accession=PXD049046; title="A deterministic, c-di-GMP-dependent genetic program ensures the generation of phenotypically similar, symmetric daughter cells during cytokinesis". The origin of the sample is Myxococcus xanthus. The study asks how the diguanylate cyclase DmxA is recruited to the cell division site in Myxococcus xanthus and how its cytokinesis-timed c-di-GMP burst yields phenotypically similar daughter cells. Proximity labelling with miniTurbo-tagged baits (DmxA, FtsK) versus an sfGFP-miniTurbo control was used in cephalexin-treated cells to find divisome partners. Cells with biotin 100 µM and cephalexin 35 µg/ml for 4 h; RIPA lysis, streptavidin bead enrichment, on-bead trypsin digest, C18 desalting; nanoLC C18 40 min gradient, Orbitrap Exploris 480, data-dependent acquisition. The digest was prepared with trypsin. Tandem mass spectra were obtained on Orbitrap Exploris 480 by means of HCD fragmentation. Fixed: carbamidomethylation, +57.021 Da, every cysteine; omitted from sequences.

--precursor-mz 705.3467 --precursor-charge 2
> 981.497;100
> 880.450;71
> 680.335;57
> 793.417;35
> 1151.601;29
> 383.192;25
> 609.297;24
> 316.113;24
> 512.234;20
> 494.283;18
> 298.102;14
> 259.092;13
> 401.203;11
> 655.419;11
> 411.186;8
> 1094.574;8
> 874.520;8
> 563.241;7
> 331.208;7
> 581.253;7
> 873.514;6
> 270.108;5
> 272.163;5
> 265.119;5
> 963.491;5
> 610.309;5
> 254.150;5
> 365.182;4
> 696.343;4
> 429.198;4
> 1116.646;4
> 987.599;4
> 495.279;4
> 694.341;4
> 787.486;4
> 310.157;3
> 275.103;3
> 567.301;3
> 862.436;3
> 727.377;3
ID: EEGLTSLADYVGR (99%)
Modified residues: none | Molecular formula: C60H96N16O23 | Calculated monoisotopic mass: 1408.6834 Da | Matched intensity: 76% | Backbone bonds with an ion: 8 of 12 | Measured neutral mass: 1408.679 Da | Residues whose order the peaks leave open: D9-Y10, V11-R13
Peak identities: 331.208 (y3) | 609.297 (y5) | 680.335 (y6) | 793.417 (y7) | 880.450 (y8) | 981.497 (y9) | 1094.574 (y10) | 1151.601 (y11) | 259.092 (b2) | 316.113 (b3) | 429.198 (b4) | 862.436 (y8-18) | 963.491 (y9-18) | 567.301 (y11-18(2+)) | 298.102 (b3-18) | 411.186 (b4-18) | 512.234 (b5-18) | 401.203 (a4) | 696.343 (p-18(2+))